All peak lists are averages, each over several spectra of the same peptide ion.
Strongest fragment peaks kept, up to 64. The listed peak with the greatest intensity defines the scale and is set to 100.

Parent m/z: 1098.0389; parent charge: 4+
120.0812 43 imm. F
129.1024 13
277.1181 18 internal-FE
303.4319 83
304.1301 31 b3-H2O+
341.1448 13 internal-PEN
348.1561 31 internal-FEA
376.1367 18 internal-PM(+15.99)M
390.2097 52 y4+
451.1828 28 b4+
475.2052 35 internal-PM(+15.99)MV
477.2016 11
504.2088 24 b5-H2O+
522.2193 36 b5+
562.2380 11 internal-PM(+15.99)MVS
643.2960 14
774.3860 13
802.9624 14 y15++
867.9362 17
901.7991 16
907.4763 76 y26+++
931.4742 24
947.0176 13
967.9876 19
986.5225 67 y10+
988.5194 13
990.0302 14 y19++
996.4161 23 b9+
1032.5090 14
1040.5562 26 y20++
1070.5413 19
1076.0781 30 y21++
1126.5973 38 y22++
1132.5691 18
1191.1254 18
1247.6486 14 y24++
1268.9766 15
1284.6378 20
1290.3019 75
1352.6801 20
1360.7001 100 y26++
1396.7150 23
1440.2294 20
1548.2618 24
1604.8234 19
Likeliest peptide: SSFEAPM(+15.99)MVSVIDTSAPENQTATSATDLLRHVPGITLDGTGR (45%); SSFEAPMM(+15.99)VSVIDTSAPENQTATSATDLLRHVPGITLDGTGR (45%)

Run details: The sample comes from Escherichia coli. Fragmentation by HCD.